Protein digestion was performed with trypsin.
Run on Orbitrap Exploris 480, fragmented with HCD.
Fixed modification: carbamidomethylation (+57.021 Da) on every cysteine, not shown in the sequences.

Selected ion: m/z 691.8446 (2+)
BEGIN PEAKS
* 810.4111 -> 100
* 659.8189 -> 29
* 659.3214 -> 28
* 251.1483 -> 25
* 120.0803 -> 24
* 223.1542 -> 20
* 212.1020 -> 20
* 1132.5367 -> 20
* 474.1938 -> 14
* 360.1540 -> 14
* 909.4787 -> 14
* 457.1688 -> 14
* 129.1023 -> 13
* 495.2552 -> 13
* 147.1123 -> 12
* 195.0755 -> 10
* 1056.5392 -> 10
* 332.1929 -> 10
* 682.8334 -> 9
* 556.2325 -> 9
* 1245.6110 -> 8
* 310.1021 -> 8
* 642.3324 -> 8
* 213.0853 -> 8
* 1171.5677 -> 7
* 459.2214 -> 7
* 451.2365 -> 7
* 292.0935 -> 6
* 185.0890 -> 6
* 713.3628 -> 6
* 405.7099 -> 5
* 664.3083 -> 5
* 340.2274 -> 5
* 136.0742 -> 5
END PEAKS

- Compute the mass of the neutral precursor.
  By the relation M = (m/z − 1.00728) × 2, M is 1381.675 Da.

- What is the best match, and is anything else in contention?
  NPDFVPAFYGQK
Confidence in the match: 90%

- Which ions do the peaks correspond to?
  120.0803  imm. F
129.1023  y1-H2O
136.0742  imm. Y
147.1123  y1
195.0755  b2-NH3
212.1020  b2
213.0853  internal-PD
310.1021  b3-NH3
332.1929  y3
360.1540  internal-PDF
405.7099  y7^2
457.1688  b4-NH3
459.2214  internal-PDFV
474.1938  b4
495.2552  y4
556.2325  b5-NH3
642.3324  y5
664.3083  internal-PAFYGQ
682.8334  prec-H2O^2
713.3628  y6
810.4111  y7
909.4787  y8
1056.5392  y9
1171.5677  y10

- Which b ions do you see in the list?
  b2 and b4.